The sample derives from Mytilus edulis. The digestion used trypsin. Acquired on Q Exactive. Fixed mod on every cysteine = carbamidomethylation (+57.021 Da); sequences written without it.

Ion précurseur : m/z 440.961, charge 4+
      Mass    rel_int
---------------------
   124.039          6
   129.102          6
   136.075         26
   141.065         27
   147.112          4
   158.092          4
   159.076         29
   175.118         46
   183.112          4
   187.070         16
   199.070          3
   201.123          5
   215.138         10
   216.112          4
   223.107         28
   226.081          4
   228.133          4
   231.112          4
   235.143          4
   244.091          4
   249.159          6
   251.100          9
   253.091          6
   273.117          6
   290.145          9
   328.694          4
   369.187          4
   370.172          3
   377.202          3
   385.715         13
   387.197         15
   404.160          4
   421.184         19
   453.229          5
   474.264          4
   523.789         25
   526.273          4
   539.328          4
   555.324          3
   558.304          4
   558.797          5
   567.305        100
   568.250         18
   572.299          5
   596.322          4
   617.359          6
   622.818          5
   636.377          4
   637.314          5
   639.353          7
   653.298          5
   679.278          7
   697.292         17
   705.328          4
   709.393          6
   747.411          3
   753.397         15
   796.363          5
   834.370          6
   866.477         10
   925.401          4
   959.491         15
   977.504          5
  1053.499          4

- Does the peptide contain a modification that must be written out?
  No modification to report.

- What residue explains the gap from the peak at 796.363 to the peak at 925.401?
  Here the gap is 129.038, a match for glutamate (E) with its residue mass of 129.043.

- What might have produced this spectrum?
  IENVHDKEVEFMDR 0.99

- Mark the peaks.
  y_1 = 175.118, y_2 = 290.145, y_3 = 421.184, y_4 = 568.250, y_5 = 697.292, y_6 = 796.363, y_7 = 925.401, y_8 = 1053.499, y_10 2+ = 653.298, y_1-NH3 = 158.092, y_2-NH3 = 273.117, y_3-NH3 = 404.160, y_5-H2O = 679.278, a_2 = 215.138

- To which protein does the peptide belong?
  MRPS27 (MEDL_52576, A0A8S3UC83), residues 81 to 94; number of other genes with the same peptide: 1.

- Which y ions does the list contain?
  y1, y2, y3, y4, y5, y6, y7, y8 and y10.